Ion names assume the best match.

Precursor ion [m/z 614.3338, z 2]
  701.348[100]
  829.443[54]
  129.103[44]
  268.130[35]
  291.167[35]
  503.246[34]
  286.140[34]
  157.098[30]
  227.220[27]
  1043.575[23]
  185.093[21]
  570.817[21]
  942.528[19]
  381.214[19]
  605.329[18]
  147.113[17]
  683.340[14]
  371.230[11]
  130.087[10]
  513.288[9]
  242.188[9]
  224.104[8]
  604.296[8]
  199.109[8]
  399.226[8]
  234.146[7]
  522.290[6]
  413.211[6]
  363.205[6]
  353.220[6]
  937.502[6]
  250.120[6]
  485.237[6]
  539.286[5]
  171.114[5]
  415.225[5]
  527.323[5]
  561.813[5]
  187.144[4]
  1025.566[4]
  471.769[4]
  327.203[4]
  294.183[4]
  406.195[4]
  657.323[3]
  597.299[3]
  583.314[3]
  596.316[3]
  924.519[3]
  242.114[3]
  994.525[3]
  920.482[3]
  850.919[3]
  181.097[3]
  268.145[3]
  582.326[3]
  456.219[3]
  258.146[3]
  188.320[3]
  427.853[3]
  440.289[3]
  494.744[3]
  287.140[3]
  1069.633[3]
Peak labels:
147.113: y1
234.146: y2
291.167: y3
406.195: y4
503.246: y5
604.296: y6
701.348: y7
829.443: y8
415.225: y8++
942.528: y9
471.769: y9++
1043.575: y10
522.290: y10++
570.817: y11++
185.093: b2
286.140: b3
399.226: b4
527.323: b5
937.502: b9
994.525: b10
129.103: y1-H2O
130.087: y1-NH3
485.237: y5-H2O
683.340: y7-H2O
924.519: y9-H2O
1025.566: y10-H2O
513.288: y10-H2O++
561.813: y11-H2O++
268.130: b3-H2O
381.214: b4-H2O
920.482: b9-NH3
157.098: a2
258.146: a3
371.230: a4
605.329: precursor-H2O++
171.114: int(PT-CO)
181.097: int(PT-H2O)
199.109: int(PT)
242.188: int(IK)
327.203: int(KPT)
440.289: int(PTIK)
Best candidate: SPTIKPTPDGSK, 0.99
Modified residues: none
Precursor error: +1.9 ppm
Matched intensity: 85%
Protein match: Thioredoxin-dependent peroxide reductase, mitochondrial (prdx3, Q5BJB9)
Position in protein: 232-243
Taxon: Danio rerio
Precursor neutral mass: 1226.653 Da

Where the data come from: Origin (species): Danio rerio. The study asks how the germline-specific cap-binding protein eIF4E1b stores and represses maternal mRNAs in zebrafish. Interaction partners were identified by anti-GFP immunoprecipitation with mass spectrometry from oocytes and embryos expressing GFP-tagged eIF4E1b or eIF4E1c, with wild-type lysates as bead controls. TMT proteomics of embryo stages and proteomics of mutant gonads were also performed. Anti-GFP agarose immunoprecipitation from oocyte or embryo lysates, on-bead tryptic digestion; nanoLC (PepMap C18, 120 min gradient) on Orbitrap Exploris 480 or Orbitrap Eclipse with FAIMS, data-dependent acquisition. The digesting enzyme was trypsin. Fragmentation used: HCD.